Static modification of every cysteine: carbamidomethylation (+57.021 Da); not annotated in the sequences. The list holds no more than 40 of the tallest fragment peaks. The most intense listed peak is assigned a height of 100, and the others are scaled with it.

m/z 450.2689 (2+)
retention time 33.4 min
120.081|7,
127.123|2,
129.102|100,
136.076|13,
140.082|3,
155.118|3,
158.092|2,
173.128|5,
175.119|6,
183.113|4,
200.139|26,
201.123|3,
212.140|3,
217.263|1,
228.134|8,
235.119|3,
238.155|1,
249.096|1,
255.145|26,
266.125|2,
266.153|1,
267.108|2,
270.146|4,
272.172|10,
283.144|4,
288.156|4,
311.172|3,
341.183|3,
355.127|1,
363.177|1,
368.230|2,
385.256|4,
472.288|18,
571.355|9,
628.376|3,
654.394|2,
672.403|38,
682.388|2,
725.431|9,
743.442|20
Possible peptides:
* KTGEVLPR | likely, 75%
* other | long shot, 25%
Explained peaks: 158.092 -> y1-17 | 175.119 -> y1 | 212.140 -> b2-18 | 255.145 -> y2-17 | 270.146 -> b3-17 | 272.172 -> y2 | 368.230 -> y3-17 | 385.256 -> y3 | 628.376 -> b6

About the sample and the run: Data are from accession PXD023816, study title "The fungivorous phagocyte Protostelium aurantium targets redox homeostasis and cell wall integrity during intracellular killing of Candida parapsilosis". The study's record names Lodderomyces parapsilosis and Planoprotostelium fungivorum. Sample details: material: amoeba trophozoite cytoplasmic granules; medium: 2 mM phosphate buffer with Candida parapsilosis as food; extract: 2% acetic acid extract of membrane pellet, 10 kDa concentrated. Proteins were digested with trypsin. The instrument in this experiment was Q Exactive HF.